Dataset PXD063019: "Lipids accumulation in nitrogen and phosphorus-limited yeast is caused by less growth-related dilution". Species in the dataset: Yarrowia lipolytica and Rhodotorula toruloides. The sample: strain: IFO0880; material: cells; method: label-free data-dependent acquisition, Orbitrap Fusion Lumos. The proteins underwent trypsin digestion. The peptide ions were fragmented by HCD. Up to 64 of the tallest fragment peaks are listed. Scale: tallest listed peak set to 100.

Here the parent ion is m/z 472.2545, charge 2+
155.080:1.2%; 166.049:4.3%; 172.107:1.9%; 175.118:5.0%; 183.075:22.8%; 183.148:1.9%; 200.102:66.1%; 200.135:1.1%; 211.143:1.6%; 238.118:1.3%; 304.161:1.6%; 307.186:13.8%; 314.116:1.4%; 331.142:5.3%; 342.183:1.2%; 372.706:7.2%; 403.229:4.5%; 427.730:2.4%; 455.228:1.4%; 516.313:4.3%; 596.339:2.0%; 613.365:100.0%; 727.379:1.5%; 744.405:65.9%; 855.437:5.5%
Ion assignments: y1 at 175.118, y2 at 304.161, y3 at 403.229, y4 at 516.313, y5 at 613.365, y5^2+ at 307.186, y6 at 744.405, y6^2+ at 372.706, b2 at 200.102, b3 at 331.142, y5-NH3 at 596.339, y6-NH3 at 727.379, y7-NH3 at 855.437, y7-H2O^2+ at 427.730, b2-NH3 at 183.075, b3-NH3 at 314.116, a2 at 172.107, internal PI-CO at 183.148, internal PI at 211.143, internal MPI at 342.183
Best hit: AQMPIVER (99%)
Calculated monoisotopic mass: 942.4957 Da
Precursor neutral mass: 942.494 Da
Order taken from the database: A1-Q2